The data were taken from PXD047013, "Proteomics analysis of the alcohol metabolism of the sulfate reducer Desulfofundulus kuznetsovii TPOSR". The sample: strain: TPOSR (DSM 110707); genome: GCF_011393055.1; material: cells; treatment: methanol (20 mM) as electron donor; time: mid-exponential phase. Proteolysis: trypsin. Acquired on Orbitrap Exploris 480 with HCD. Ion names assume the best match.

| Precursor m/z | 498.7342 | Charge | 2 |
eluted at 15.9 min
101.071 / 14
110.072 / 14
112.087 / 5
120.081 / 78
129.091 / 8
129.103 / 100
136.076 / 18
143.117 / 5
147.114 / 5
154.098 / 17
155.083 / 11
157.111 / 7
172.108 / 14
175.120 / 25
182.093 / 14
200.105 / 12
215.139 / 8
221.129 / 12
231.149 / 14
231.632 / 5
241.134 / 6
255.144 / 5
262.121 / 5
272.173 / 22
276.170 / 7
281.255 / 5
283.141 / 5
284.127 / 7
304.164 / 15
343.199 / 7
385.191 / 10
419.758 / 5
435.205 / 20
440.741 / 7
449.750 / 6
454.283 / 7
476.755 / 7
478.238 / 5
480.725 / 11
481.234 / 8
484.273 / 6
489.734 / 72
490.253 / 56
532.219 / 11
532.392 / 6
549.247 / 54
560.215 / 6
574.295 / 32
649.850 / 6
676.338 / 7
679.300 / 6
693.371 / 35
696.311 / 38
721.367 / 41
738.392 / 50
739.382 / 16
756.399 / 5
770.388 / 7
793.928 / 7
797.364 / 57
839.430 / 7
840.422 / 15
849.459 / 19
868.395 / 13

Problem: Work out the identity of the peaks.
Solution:
175.120	y1
304.164	y2
435.205	y3
549.247	y4
696.311	y5
797.364	y6
868.395	y7
200.105	b2
157.111	y1-H2O
532.219	y4-NH3
679.300	y5-NH3
182.093	b2-H2O
283.141	b3-H2O
284.127	b3-NH3
101.071	a1
172.108	a2
489.734	p-H2O++
262.121	int. FN
112.087	imm(R-NH3)
120.081	imm(F)

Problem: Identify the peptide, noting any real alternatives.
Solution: QATFNMER (high)

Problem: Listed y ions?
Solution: y1, y2, y3, y4, y5, y6 and y7.

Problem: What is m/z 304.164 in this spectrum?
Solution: Ion: y2. m/z: 304.164. Corresponds to the last 2 residues (ER), charge 1+.

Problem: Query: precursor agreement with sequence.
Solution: The calculated m/z comes out at 498.7320, for an error of +4.4 ppm.